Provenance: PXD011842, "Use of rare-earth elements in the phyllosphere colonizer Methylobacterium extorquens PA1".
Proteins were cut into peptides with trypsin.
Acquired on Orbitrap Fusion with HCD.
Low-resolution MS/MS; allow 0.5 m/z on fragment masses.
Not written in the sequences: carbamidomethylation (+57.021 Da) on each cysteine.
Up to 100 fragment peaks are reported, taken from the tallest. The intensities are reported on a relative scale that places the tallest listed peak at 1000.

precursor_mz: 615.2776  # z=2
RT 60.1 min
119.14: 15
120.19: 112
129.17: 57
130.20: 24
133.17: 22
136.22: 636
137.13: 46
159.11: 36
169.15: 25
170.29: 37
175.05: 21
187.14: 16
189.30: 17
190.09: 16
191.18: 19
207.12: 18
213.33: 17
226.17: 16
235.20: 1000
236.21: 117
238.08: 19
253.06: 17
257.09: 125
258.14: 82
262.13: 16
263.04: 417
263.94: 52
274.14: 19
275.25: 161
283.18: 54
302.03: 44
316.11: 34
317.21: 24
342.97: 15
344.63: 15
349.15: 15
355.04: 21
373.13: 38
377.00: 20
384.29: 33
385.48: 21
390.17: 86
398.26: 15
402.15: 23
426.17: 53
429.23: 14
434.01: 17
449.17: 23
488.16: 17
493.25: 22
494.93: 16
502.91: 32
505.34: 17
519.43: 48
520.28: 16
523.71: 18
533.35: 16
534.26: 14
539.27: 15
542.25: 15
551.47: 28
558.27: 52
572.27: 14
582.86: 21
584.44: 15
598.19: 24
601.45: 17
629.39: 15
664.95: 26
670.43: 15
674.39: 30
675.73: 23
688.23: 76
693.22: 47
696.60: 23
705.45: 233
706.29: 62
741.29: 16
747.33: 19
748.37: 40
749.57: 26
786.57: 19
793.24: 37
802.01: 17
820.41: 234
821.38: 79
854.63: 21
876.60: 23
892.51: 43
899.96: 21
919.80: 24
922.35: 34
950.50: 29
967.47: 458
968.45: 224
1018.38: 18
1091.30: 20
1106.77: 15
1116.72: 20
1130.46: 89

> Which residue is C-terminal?
K, lysine.

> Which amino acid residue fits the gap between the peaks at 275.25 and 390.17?
The separation is 114.92, consistent with aspartate (D) at residue mass 115.03.

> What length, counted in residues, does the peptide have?
A total of 9 residues.

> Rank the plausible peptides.
VYFDWEDQK
Estimated probability: 99%

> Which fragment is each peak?
| m/z | ion |
|---|---|
| 235.20 | a2 |
| 136.22 | immonium Y |
| 967.47 | y7 |
| 263.04 | b2 |
| 820.41 | y6 |
| 705.45 | y5 |
| 968.45 | y7 isotope |
| 275.25 | y2 |
| 257.09 | y2-H2O |
| 120.19 | immonium F |
| 1130.46 | y8 |
| 390.17 | y3 |
| 821.38 | y6 isotope |
| 706.29 | y5 isotope |
| 129.17 | y1-H2O |
| 519.43 | y4 |
| 693.22 | b5-H2O |
| 373.13 | y3-NH3 |
| 159.11 | immonium W |
| 950.50 | y7-NH3 |
| 520.28 | y4 isotope |

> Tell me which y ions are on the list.
y2, y3, y4, y5, y6, y7 and y8.